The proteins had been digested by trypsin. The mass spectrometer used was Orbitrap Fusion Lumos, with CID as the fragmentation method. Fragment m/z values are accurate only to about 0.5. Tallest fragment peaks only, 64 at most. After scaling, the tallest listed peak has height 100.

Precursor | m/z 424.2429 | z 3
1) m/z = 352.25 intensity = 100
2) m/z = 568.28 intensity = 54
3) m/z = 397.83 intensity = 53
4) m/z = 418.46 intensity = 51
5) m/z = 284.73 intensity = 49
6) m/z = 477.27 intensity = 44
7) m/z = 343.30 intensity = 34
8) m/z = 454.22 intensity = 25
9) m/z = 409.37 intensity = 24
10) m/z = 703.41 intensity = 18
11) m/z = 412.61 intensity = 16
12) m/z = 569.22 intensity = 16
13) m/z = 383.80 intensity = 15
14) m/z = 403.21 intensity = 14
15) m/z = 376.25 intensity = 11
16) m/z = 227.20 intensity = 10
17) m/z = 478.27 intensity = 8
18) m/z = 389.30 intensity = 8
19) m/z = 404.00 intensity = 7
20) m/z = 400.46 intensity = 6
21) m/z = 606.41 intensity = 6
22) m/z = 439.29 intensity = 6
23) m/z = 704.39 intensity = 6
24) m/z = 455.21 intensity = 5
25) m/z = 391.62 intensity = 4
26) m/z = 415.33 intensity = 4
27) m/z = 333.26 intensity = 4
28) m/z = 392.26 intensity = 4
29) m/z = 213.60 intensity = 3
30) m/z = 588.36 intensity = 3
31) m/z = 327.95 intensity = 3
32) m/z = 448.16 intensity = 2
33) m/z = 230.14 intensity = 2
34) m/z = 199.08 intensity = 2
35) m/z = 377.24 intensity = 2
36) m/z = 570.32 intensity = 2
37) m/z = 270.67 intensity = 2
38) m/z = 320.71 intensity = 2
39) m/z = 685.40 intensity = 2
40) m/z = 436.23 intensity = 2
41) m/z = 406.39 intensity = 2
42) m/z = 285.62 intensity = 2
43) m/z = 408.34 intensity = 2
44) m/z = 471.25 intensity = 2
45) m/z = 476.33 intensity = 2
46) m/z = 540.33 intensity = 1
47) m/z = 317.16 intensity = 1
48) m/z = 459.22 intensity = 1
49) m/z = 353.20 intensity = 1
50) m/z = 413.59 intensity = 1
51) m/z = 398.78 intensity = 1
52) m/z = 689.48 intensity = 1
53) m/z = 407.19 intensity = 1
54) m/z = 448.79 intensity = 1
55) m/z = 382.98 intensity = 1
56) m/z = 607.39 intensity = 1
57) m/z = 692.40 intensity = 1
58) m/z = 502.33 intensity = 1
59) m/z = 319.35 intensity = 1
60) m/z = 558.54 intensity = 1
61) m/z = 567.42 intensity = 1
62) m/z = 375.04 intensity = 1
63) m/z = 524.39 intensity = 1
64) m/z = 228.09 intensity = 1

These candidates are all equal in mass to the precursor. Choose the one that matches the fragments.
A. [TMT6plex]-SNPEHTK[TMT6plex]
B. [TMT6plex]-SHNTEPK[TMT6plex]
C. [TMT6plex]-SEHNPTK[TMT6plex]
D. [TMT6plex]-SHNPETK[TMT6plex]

Best fit: D

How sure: 99%
Fragment annotation: 376.25 [y1 +K[TMT6plex]], 477.27 [y2 +T], 606.41 [y3 +E], 703.41 [y4 +P], 352.25 [y4 2+], 409.37 [y5 2+ +N], 454.22 [b2 +[TMT6plex]-SH], 568.28 [b3 +N], 284.73 [b3 2+], 333.26 [b4 2+ +P], 397.83 [b5 2+ +E], 448.16 [b6 2+ +T], 588.36 [y3-H2O], 343.30 [y4-H2O 2+], 418.46 [p-H2O 3+], 377.24 [y1 isotope], 455.21 [b2 isotope], 478.27 [y2 isotope], 569.22 [b3 isotope], 607.39 [y3 isotope], 704.39 [y4 isotope]